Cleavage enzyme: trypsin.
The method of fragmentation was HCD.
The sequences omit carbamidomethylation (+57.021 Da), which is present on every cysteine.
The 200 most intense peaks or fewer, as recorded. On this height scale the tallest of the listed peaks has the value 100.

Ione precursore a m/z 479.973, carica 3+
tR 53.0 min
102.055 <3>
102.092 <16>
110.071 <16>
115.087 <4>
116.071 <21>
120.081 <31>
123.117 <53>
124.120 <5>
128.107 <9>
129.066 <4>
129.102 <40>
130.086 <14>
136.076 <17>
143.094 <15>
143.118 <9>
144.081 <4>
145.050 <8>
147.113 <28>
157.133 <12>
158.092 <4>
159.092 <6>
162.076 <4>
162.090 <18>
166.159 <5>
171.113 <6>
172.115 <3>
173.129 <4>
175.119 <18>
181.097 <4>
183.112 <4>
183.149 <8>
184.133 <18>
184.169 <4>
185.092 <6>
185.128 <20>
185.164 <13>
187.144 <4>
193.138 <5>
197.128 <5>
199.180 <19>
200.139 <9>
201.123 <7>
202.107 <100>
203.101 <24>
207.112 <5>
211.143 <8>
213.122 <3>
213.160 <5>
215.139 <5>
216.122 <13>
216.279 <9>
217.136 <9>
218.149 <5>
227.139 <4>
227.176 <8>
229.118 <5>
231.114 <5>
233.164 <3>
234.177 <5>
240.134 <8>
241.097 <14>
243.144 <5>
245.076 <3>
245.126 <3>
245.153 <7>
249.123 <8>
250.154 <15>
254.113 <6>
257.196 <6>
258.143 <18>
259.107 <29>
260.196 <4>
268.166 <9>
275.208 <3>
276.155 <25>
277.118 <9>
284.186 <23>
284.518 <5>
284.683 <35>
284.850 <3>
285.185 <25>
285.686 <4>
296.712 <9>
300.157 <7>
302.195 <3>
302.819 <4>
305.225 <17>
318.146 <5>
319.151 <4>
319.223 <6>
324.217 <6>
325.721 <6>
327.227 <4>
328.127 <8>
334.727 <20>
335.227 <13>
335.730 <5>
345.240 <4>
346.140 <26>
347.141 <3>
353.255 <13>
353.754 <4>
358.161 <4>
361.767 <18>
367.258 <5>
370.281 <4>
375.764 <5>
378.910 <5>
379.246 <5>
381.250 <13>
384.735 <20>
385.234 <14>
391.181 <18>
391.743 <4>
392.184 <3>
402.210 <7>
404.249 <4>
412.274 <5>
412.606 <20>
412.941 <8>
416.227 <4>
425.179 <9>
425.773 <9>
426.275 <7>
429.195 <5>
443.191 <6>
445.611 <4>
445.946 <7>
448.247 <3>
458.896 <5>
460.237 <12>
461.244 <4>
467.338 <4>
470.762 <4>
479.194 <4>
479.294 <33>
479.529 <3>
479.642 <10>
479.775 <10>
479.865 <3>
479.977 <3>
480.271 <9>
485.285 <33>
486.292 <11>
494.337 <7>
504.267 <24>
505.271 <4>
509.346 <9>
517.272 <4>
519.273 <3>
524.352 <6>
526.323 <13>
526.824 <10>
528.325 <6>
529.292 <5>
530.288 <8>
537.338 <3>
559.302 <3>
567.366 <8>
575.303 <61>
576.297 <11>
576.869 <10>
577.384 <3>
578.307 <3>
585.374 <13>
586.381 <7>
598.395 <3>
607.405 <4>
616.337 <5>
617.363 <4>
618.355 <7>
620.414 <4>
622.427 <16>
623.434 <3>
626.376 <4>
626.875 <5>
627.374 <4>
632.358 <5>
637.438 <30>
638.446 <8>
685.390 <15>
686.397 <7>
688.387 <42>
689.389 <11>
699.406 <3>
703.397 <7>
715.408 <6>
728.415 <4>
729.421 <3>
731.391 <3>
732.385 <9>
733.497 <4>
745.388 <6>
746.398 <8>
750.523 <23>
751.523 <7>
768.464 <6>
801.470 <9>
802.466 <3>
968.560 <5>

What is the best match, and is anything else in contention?
KKPLGLLIALDEK (0.99)

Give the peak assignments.
imm E = 102.06, b2++ = 129.10, y1-NH3 = 130.09, y1 = 147.11, b2 = 257.20, y2-H2O = 258.14, internal PLG = 268.17, y2 = 276.16, internal ALD = 300.16, b6++ = 319.22, internal LDE = 358.16, b7++ = 375.76, internal PLGL = 381.25, y3 = 391.18, y3 isotope = 392.18, internal ALDE = 429.20, b4 = 467.34, internal PLGLL = 494.34, y4 = 504.27, y4 isotope = 505.27, b5 = 524.35, y5 = 575.30, b6-NH3 = 620.41, b6 = 637.44, b6 isotope = 638.45, y6 = 688.39, y6 isotope = 689.39, b7-NH3 = 733.50, b7 = 750.52, b7 isotope = 751.52, y7 = 801.47, y7 isotope = 802.47

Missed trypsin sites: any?
Total missed: 1 (after K1).

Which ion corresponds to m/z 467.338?
At m/z 467.338 the ion is b4, which denotes the first 4 residues (KKPL), charge 1+.

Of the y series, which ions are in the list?
y1, y2, y3, y4, y5, y6 and y7.